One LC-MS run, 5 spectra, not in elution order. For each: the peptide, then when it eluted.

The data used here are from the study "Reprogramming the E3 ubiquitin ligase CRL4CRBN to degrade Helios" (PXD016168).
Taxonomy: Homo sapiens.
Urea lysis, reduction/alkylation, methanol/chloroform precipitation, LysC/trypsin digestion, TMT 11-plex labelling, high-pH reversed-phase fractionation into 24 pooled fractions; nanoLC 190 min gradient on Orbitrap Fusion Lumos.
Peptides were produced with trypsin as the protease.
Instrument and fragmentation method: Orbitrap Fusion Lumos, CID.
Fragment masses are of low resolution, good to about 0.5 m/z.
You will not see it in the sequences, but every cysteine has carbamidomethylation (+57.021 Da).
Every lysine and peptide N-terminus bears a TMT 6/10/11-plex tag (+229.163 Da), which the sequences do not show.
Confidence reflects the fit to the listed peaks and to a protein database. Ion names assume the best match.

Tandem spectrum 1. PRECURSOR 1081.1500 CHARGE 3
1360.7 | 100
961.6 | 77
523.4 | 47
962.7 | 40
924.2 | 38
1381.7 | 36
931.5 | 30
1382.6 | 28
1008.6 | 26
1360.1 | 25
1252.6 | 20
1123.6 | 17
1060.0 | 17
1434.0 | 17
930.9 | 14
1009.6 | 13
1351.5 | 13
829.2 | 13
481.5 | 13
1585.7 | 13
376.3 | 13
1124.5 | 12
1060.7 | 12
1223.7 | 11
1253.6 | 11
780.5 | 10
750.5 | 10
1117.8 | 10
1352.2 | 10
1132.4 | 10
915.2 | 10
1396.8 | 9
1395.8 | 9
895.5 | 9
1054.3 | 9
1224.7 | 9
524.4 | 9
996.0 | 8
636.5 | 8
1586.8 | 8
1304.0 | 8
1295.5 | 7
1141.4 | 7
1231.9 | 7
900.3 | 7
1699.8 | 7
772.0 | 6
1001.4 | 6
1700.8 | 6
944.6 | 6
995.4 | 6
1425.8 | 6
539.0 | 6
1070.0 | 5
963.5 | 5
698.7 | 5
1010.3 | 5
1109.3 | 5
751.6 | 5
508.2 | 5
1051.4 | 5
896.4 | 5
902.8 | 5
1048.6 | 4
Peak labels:
- y1 +K, 376.3
- y2 +F, 523.4
- y3 +I, 636.5
- y4 +N, 750.5
- y6 +PN, 961.6
- y6(2+), 481.5
- y7(2+) +D, 539.0
- y8 +F, 1223.7
- y10 +GD, 1395.8
- y10(2+), 698.7
- y11(2+) +M(ox), 772.0
- y12(2+) +N, 829.2
- y13(2+) +M(ox), 902.8
- y14(2+) +G, 930.9
- y15(2+) +E, 995.4
- y16(2+) +E, 1060.0
- y17(2+) +D, 1117.8
- y19(2+) +DL, 1231.9
- b2 +YD, 508.2
- b5 +SGQ, 780.5
- b6 +D, 895.5
- b7 +L, 1008.6
- b8 +D, 1123.6
- b9 +E, 1252.6
- b10 +E, 1381.7
- b12 +GM(ox), 1585.7
- b13 +N, 1699.8
- b14(2+) +M(ox), 924.2
- b22(2+), 1360.1
- b23(2+) +F, 1434.0
- y6-NH3, 944.6
- b14-H2O(2+), 915.2
- y2+i, 524.4
- y4+i, 751.6
- b6+i, 896.4
- y6+i, 962.7
- b7+i, 1009.6
- b8+i, 1124.5
- y8+i, 1224.7
- b9+i, 1253.6
- b10+i, 1382.6
- y10+i, 1396.8
- b12+i, 1586.8
- b13+i, 1700.8
Leading candidate: YDSGQDLDEEGM(ox)NM(ox)GDFDPNNIFK
Estimated probability: 99%
RT (min): 150.2

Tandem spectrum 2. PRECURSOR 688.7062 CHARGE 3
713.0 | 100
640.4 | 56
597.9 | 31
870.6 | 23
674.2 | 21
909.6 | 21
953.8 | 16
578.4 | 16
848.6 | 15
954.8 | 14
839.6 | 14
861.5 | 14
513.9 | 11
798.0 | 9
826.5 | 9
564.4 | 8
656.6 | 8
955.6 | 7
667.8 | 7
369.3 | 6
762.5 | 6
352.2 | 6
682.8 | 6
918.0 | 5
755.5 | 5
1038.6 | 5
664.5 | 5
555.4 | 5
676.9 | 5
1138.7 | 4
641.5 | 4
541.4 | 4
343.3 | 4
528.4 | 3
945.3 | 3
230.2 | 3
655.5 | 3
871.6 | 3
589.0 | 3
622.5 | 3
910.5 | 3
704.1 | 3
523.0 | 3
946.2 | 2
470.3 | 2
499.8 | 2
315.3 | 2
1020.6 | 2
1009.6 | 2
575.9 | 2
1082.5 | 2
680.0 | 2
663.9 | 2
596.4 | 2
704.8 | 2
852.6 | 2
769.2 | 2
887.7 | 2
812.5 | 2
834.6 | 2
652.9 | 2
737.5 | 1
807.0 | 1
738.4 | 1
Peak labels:
- y3 +PPR, 369.3
- y4 +T, 470.3
- y5 +A, 541.4
- y6 +V, 640.4
- y8 +GD, 812.5
- y9 +P, 909.6
- y10 +E, 1038.6
- y11(2+) +R, 597.9
- y16(2+), 861.5
- b1 +I, 343.3
- b3 +GQ, 528.4
- b4 +Q, 656.6
- b6 +VD, 870.6
- b7(2+) +R, 513.9
- b8(2+) +E, 578.4
- b11(2+) +PGD, 713.0
- b12(2+) +V, 762.5
- b13(2+) +A, 798.0
- b14(2+) +T, 848.6
- y3-NH3, 352.2
- y6-H2O, 622.5
- b11-H2O(2+), 704.1
- b14-H2O(2+), 839.6
- y6+i, 641.5
- b6+i, 871.6
- y9+i, 910.5
Leading candidate: IGQQVDREPGDVATPPR
Estimated probability: 99%
RT (min): 38.4

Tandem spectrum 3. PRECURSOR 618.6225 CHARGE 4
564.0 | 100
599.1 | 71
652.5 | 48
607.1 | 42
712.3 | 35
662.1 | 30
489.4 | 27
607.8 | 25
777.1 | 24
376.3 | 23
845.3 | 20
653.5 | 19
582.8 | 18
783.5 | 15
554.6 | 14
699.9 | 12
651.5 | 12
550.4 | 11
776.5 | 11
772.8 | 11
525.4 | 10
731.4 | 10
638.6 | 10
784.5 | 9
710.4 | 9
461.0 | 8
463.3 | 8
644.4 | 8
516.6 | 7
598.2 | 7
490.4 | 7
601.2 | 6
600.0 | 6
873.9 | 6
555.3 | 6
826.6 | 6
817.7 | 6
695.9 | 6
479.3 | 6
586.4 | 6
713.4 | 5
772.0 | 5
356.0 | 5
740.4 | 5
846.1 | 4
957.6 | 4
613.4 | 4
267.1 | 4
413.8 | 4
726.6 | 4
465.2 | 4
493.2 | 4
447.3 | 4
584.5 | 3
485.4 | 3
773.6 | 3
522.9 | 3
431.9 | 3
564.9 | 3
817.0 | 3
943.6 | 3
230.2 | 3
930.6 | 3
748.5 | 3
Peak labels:
- y1 +K, 376.3
- y2 +L, 489.4
- y3 +Y, 652.5
- y4 +M, 783.5
- y6(2+) +EH, 525.4
- y9(2+) +KPE, 817.0
- y10(3+) +L, 582.8
- b3 +AAL, 485.4
- b4 +Q, 613.4
- b5 +I, 726.6
- b7(2+) +LK, 599.1
- b9(2+) +PE, 712.3
- b10(2+) +E, 776.5
- b11(2+) +H, 845.3
- b11(3+), 564.0
- b13(3+) +MY, 662.1
- y8(2+) or b8-H2O(2+), 638.6
- y2+i, 490.4
- y3+i, 653.5
- y4+i, 784.5
Leading candidate: AALQILKPEEHMYLK
Estimated probability: 99%
RT (min): 141.7

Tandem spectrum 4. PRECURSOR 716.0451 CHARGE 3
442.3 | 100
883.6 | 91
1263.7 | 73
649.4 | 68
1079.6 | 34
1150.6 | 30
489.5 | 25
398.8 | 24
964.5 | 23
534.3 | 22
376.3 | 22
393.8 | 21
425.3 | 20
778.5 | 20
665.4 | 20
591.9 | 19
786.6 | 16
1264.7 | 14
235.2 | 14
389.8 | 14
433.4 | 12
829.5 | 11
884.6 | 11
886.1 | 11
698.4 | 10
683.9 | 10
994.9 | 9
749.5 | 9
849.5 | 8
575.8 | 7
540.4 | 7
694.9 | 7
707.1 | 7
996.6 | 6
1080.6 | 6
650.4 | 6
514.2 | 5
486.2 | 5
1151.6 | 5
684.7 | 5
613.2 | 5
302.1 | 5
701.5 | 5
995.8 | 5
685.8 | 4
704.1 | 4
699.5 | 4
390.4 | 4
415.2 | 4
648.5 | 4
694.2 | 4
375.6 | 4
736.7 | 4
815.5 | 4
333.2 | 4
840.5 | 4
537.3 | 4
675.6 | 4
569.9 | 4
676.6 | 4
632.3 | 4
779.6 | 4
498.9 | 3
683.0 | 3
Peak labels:
- y1 +K, 376.3
- y2 +I, 489.5
- y3 +C, 649.4
- y4 +H, 786.6
- y4(2+), 393.8
- y5 +P, 883.6
- y5(2+), 442.3
- y6 +L, 996.6
- y6(2+), 498.9
- y7(2+) +A, 534.3
- y8(2+) +D, 591.9
- b1 +C, 390.4
- b2 +F, 537.3
- b3 +Q, 665.4
- b4 +L, 778.5
- b4(2+), 389.8
- b5 +A, 849.5
- b5(2+), 425.3
- b6 +D, 964.5
- b7 +D, 1079.6
- b7(2+), 540.4
- b8 +A, 1150.6
- b8(2+), 575.8
- b9 +L, 1263.7
- b11(2+) +PH, 749.5
- b12(2+) +C, 829.5
- b13(2+) +I, 886.1
- y9(3+) or y5-H2O(2+), 433.4
- y3+i, 650.4
- b4+i, 779.6
- y5+i, 884.6
- b7+i, 1080.6
- b8+i, 1151.6
- b9+i, 1264.7
Leading candidate: CFQLADDALPHCIK
Estimated probability: 99%
RT (min): 128.4

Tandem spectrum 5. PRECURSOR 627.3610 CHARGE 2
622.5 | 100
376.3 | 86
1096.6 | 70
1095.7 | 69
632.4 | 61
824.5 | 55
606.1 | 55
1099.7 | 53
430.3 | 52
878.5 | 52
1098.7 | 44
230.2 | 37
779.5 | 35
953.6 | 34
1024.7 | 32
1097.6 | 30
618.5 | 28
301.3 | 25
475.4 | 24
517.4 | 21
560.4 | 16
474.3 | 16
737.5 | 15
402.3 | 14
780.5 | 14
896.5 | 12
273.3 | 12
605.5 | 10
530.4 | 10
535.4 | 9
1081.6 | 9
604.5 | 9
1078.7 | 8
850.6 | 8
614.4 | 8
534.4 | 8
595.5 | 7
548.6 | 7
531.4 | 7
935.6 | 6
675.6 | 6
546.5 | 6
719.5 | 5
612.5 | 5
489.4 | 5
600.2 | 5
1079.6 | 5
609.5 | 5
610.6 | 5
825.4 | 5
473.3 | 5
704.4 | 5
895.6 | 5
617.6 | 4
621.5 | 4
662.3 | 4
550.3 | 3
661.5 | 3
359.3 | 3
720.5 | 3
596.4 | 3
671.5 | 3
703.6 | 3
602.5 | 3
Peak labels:
- y1 +K, 376.3
- y2 +V, 475.4
- y3 +F, 622.5
- y4 +D, 737.5
- y5 +S, 824.5
- y6 +E, 953.6
- b1 +A, 301.3
- b2 +E, 430.3
- b3 +S, 517.4
- b4 +D, 632.4
- b5 +F, 779.5
- b6 +V, 878.5
- y1-NH3, 359.3
- y3-H2O, 604.5
- y3-NH3, 605.5
- y4-H2O, 719.5
- y6-H2O, 935.6
- b4-H2O, 614.4
- a1, 273.3
- a2, 402.3
- a3, 489.4
- a6, 850.6
- precursor-H2O(2+), 618.5
- b5+i, 780.5
- y5+i, 825.4
Leading candidate: AESDFVK
Estimated probability: 99%
RT (min): 48.0